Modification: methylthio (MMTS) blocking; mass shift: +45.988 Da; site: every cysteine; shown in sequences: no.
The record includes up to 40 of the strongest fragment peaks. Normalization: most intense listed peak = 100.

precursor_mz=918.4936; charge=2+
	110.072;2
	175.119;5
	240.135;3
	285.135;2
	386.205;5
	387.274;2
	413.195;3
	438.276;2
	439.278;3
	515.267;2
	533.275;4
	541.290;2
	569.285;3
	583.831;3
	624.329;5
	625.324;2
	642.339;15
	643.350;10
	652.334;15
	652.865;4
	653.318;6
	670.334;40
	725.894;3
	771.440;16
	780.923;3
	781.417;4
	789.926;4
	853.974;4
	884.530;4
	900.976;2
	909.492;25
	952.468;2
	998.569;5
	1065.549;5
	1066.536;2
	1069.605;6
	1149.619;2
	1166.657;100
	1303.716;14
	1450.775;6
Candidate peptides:
#1 EKQFHPANLPASEVLR (secure)
Modifications: none
Mass error: +2.0 ppm
Explained intensity: 91%
From protein: Acetolactate synthase small subunit, mitochondrial (ILV6, P25605)
Protein positions: 201-216
Protein's organism: Saccharomyces cerevisiae
Measured neutral mass: 1834.973 Da
Order taken from the database: P10-E13, V14-L15
Ion assignments:
1166.657: y11
670.334: b5
909.492: parent-H2O++
771.440: y7
652.334: b12-NH3++
642.339: a5
1303.716: y12
643.350: y12-H2O++
1069.605: y10
1450.775: y13
175.119: y1
386.205: b3
998.569: y9
1065.549: b9
781.417: y14-NH3++
789.926: y14++
853.974: y15++
533.275: b4
884.530: y8
725.894: y13++
413.195: internal QFH
240.135: b2-H2O
583.831: y11++
780.923: y14-H2O++
387.274: y3
285.135: internal FH
515.267: b4-H2O
110.072: Imm-H
952.468: b8
541.290: internal KQFH

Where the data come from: Organism: Saccharomyces cerevisiae. Experimental condition: material: mitochondria; method: Orbitrap Exploris 480, DDA positive mode. The proteins underwent trypsin digestion.